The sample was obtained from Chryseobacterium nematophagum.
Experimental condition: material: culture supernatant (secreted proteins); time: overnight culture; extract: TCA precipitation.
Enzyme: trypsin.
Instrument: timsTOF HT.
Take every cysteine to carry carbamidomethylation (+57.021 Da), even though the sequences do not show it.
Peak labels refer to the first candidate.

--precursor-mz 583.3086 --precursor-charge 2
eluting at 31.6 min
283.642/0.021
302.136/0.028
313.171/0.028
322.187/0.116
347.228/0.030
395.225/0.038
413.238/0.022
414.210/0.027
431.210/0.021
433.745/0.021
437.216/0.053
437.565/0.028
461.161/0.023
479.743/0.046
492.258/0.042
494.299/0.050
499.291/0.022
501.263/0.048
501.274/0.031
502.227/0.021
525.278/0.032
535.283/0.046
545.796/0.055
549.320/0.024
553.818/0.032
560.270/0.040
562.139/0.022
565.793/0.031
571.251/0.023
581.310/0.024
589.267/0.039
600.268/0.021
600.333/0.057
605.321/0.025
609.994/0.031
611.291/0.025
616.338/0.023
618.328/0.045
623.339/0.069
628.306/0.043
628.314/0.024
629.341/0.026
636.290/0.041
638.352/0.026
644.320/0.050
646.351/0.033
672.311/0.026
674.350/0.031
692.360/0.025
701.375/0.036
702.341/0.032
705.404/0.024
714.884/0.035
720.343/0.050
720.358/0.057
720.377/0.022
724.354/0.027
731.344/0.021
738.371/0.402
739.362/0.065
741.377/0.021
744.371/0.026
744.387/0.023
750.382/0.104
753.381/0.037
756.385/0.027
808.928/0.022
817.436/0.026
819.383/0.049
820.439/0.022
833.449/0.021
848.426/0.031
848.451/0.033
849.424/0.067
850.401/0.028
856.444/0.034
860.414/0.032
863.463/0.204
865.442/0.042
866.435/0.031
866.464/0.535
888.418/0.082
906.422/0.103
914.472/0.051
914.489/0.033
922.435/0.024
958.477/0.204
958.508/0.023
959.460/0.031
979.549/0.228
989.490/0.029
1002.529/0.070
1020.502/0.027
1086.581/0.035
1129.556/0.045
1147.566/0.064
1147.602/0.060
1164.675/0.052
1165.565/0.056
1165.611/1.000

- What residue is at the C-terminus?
  That is lysine (K).

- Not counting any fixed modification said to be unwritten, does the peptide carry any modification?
  No reportable modification.

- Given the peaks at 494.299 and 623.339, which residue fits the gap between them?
  The match is glutamate (E): gap 129.040, residue mass 129.043.

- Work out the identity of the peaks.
  - 347.228: y3
- 494.299: y4
- 545.796: y9-H2O 2+
- 605.321: y5-H2O
- 623.339: y5
- 672.311: b6
- 720.358: y6-H2O
- 738.371: y6
- 819.383: b7
- 848.451: y7-H2O
- 849.424: y7-NH3
- 866.464: y7
- 888.418: b8-H2O
- 906.422: b8
- 979.549: y8
- 1165.611: p

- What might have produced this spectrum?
  GEIKDEFSLK, 99%

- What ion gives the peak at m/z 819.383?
  It is b7 at m/z 819.383: the first 7 residues (GEIKDEF), charge 1+.